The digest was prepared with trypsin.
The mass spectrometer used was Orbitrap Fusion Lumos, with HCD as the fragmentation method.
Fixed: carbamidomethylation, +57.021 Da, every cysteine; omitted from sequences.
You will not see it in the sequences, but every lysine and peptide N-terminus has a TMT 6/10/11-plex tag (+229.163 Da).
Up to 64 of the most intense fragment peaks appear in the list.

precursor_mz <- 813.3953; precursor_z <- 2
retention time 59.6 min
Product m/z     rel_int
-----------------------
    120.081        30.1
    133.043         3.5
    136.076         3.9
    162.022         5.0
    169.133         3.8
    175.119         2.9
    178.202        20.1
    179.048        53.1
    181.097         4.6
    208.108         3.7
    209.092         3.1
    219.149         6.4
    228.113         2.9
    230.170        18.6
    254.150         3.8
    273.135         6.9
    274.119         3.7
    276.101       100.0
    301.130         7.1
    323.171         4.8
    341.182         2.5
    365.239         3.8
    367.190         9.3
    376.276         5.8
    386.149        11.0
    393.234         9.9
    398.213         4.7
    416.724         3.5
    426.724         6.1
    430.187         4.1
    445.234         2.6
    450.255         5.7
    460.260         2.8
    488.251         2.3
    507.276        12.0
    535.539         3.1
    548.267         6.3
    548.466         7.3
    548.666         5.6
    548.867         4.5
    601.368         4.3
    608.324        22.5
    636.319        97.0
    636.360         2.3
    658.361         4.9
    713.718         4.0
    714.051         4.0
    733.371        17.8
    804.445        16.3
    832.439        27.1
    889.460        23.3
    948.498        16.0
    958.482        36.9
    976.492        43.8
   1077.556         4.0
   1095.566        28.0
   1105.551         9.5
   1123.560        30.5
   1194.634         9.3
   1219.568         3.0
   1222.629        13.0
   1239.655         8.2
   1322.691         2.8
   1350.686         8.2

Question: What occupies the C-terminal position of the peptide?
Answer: C = cysteine.

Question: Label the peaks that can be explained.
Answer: 179.048 = y_1 +C | 276.101 = y_2 +P | 393.234 = b_1 +Y | 450.255 = b_2 +G | 507.276 = b_3 +G | 636.319 = b_4 +E | 733.371 = b_5 +P | 832.439 = b_6 +V | 889.460 = b_7 +G | 976.492 = b_8 +S | 1123.560 = b_9 +F | 1222.629 = b_10 +V | 1350.686 = b_11 +Q | 386.149 = y_3-H2O | 958.482 = b_8-H2O | 1105.551 = b_9-H2O | 365.239 = a_1 | 608.324 = a_4 | 804.445 = a_6 | 948.498 = a_8 | 1095.566 = a_9 | 1194.634 = a_10 | 1322.691 = a_11 | 254.150 = int. PVG | 341.182 = int. PVGS | 488.251 = int. PVGSF | 120.081 = imm(F) | 133.043 = imm(C(cam)) | 136.076 = imm(Y) | 230.170 = tag ion

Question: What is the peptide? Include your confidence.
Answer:
* YGGEPVGSFVQPC	almost certain, 99%

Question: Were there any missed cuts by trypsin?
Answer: No.

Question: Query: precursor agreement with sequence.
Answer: m/z calculated: 813.3952. Resulting error: +0.1 ppm.